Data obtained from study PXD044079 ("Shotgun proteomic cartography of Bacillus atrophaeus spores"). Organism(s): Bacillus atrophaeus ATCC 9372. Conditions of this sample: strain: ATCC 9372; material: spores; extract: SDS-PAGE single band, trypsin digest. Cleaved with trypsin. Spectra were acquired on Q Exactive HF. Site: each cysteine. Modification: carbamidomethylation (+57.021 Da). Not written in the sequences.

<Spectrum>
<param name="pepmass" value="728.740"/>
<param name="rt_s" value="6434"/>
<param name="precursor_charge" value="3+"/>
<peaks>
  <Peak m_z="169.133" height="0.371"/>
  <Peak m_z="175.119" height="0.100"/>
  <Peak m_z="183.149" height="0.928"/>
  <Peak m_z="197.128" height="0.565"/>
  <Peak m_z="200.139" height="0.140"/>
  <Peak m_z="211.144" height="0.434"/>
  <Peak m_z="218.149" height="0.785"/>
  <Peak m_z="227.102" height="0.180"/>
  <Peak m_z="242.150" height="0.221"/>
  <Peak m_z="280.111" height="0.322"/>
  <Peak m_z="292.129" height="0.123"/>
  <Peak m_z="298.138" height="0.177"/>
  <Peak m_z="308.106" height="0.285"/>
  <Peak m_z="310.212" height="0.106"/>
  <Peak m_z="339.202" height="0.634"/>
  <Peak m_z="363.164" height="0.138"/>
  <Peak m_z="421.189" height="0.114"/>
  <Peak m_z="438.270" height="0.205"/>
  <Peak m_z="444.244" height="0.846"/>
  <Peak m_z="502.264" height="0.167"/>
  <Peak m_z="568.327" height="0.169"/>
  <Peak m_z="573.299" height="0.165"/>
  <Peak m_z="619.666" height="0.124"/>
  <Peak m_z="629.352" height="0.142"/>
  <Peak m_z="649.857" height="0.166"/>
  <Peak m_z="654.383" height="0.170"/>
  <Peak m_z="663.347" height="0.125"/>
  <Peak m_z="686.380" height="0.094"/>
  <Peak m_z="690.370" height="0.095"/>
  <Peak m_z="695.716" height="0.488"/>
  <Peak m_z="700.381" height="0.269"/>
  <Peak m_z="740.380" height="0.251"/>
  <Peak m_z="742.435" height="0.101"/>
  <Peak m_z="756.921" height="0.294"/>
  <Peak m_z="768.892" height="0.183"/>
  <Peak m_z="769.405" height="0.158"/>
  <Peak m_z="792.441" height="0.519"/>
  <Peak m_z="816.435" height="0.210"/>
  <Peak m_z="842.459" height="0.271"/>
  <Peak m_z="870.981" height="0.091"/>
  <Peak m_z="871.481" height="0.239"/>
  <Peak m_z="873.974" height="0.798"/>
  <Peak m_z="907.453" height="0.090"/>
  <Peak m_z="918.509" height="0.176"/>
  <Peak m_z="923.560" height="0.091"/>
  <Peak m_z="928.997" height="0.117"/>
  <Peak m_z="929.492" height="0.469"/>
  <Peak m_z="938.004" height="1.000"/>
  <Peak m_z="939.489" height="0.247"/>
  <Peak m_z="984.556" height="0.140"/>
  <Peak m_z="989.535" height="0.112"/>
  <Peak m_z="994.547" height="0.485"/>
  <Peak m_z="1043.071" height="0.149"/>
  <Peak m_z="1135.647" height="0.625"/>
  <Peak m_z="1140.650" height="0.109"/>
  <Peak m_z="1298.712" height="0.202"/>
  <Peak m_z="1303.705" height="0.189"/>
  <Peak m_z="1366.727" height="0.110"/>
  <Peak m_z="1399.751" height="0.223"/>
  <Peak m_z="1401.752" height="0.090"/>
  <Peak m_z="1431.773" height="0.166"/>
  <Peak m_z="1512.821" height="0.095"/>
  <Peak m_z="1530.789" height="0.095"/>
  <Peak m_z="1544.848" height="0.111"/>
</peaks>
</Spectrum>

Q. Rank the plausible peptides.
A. VPIQYALTYPDRLPLPEAK
Confidence in the match: 99%

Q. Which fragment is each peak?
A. {"a2": 169.133, "PI-CO internal": 183.149, "b2": 197.128, "y2-H2O": 200.139, "PI internal": 211.144, "y2": 218.149, "PE internal": 227.102, "IQ internal": 242.150, "QY internal": 292.129, "PEA internal": 298.138, "b3": 310.212, "PIQ internal": 339.202, "QYA internal": 363.164, "b4": 438.270, "y4": 444.244, "PIQY internal": 502.264, "y10++": 568.327, "PIQYA internal": 573.299, "y11++": 649.857, "y6": 654.383, "PIQYAL internal": 686.380, "y18+++": 695.716, "y12++": 700.381, "y13++": 756.921, "y14++": 792.441, "b15++": 870.981, "y15++": 873.974, "y8": 923.560, "y16-H2O++": 928.997, "y16-NH3++": 929.492, "y16++": 938.004, "y17++": 994.547, "y18++": 1043.071, "y10": 1135.647, "y11": 1298.712, "y12": 1399.751}